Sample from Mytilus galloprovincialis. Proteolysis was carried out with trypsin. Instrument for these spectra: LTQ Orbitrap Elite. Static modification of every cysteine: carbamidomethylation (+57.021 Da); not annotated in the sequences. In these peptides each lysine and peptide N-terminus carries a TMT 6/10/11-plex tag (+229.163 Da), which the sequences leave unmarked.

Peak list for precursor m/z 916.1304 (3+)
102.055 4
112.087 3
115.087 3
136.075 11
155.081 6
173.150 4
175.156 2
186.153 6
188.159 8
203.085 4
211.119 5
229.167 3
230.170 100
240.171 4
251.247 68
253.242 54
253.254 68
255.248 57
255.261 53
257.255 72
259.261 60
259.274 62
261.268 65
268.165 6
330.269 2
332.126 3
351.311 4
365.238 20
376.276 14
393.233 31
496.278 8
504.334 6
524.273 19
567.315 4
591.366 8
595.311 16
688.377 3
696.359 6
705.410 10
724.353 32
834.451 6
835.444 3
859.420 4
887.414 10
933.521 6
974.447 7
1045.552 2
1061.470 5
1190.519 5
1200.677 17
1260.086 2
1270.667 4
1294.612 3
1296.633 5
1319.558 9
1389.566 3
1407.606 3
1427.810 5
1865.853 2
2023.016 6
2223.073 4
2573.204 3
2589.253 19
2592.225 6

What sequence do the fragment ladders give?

The precursor ion (m/z 916.1304, charge 3+) has a neutral mass of 2745.369 Da.

The y ions, taken from the C-terminus, build up from water plus a proton (19.018):
y1 376.276: +357.258 = K(+229.16)
y2 504.334: +128.058 = Q
y3 591.366: +87.032 = S
y4 705.410: +114.044 = N
y5 834.451: +129.041 = E
y6 933.521: +99.070 = V
y? 1200.677: +267.156 = a stretch of undetermined residues
y? 1427.810: +227.133 = maybe A + R, or L/I + N, or Q + V; order not shown
y? 2023.016: +595.206 = a stretch of undetermined residues
Delta (MH+ - last y): 723.36 = a stretch of undetermined residues

Starting from a proton (1.007), the b series reads from the N-terminus:
b1 393.233: +392.226 = Y with the terminal +229.16
b2 524.273: +131.040 = M
b3 595.311: +71.038 = A
b4 724.353: +129.042 = E
b5 887.414: +163.061 = Y
b6 974.447: +87.033 = S
b7 1061.470: +87.023 = S
b8 1190.519: +129.049 = E
b9 1319.558: +129.039 = E

Result: YMAEYSSEE<gap 227.133><gap 267.156>VENSQK, incomplete where a mass is shown.

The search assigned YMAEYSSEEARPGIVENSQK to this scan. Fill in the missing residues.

227.133 = AR (calculated 227.138)
267.156 = PGI (calculated 267.158)
Its calculated mass is 2745.369 Da, and the precursor gives 2745.369.

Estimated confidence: confident, 99%
Explained peaks: imm E = 102.055 | imm R-NH3 = 112.087 | imm Y = 136.075 | whole tag = 230.170 | int PGI = 268.165 | int MAE = 332.126 | a1 = 365.238 | y1 = 376.276 | b1 = 393.233 | a2 = 496.278 | y2 = 504.334 | b2 = 524.273 | a3 = 567.315 | y3 = 591.366 | b3 = 595.311 | y4-NH3 = 688.377 | a4 = 696.359 | y4 = 705.410 | b4 = 724.353 | y5 = 834.451 | a5 = 859.420 | b5 = 887.414 | y6 = 933.521 | b6 = 974.447 | b7 = 1061.470 | b8 = 1190.519 | y9 = 1200.677 | b9 = 1319.558 | y11 = 1427.810 | y16 = 2023.016